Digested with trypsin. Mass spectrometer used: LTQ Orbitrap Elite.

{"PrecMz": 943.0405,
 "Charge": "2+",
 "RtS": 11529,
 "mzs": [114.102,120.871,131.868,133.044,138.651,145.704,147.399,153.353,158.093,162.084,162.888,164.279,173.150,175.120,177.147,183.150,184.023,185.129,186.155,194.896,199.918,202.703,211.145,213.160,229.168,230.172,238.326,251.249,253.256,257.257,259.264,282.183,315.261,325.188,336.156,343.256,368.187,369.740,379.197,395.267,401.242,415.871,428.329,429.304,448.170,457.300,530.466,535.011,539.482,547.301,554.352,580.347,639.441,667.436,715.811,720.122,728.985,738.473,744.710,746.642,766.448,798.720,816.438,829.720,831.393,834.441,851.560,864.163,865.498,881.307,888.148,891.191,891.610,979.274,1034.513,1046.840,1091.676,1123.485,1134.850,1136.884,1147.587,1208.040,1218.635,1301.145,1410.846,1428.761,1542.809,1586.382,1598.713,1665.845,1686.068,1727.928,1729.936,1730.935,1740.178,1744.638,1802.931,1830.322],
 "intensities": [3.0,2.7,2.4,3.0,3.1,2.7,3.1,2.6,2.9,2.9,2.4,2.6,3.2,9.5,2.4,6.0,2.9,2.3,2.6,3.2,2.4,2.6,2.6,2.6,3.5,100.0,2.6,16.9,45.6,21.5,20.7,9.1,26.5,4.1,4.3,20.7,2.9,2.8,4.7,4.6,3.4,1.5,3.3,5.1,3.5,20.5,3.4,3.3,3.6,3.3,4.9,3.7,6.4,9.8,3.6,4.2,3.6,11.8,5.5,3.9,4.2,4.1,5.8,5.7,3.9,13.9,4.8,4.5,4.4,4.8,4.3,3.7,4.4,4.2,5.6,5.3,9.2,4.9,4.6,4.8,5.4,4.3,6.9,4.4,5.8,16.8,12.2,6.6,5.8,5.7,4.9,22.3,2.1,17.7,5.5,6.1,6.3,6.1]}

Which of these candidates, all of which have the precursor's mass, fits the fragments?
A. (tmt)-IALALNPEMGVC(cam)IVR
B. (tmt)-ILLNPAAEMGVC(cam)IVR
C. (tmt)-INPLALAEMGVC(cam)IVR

C; (tmt)-INPLALAEMGVC(cam)IVR. Matched b and y fragment ions: 5 for A, 7 for B and 14 for C.

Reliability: 99%
Fragment matches:
ion	m/z
imm(C(cam))	133.044
y1-NH3	158.093
y1	175.120
intact tag	230.172
internal PLA	282.183
a1	315.261
internal NPL	325.188
b1	343.256
internal PLAL	395.267
a2	429.304
internal MGVC(cam)	448.170
b2	457.300
y4	547.301
b3	554.352
a4	639.441
b4	667.436
b5	738.473
y7	834.441
b6	851.560
y9	1034.513
y10	1147.587
y11	1218.635
y13	1428.761
y14	1542.809